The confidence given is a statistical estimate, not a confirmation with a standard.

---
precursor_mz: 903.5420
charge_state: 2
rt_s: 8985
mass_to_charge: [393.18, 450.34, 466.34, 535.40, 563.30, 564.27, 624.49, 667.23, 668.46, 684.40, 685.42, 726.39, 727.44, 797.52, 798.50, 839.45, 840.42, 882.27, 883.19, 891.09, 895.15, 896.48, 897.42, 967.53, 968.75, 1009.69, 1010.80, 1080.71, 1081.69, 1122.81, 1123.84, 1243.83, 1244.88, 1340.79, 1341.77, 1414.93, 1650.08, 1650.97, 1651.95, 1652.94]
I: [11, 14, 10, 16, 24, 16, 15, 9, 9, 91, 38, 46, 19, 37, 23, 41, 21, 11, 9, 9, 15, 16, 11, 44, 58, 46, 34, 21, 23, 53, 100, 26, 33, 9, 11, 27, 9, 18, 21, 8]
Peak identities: y6 684.40 | y7 797.52 | y9 967.53 | y10 1080.71 | y11 1243.83 | b1 393.18 | b2 450.34 | b3 563.30 | b4 726.39 | b5 839.45 | b6 896.48 | b7 1009.69 | b8 1122.81 | a3 535.40 | y6 iso1 685.42 | b4 iso1 727.44 | y7 iso1 798.50 | b5 iso1 840.42 | b6 iso1 897.42 | b7 iso1 1010.80
Best candidate: (tmt)-YGLYLGIIPPITTR
Reliability: very high, 99%
Next best: n/a
PTMs: a TMT 6/10/11-plex tag on the N-terminus
Molecular formula: C84[13C]4H141N18[15N]O21
Theoretical neutral mass: 1805.0654 Da
Precursor mass error: +2.2 ppm
Intensity explained: 60%
Bonds covered: 8 of 13
Protein: Inorganic polyphosphate/ATP-NAD kinase (PAPYR_2238, A0ABQ8UPW6)

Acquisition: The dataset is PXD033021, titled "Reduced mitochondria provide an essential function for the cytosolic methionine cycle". The origin of the sample is Paratrimastix pyriformis. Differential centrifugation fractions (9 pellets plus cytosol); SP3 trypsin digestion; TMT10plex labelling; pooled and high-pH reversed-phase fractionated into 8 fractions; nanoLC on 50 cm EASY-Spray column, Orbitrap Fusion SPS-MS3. Experimental condition: material: cells; tmt channels: differential centrifugation subcellular fractions (LOPIT). The protease here was trypsin. The instrument was Orbitrap Fusion, and the fragmentation method was CID. Fragment m/z values are accurate only to about 0.5.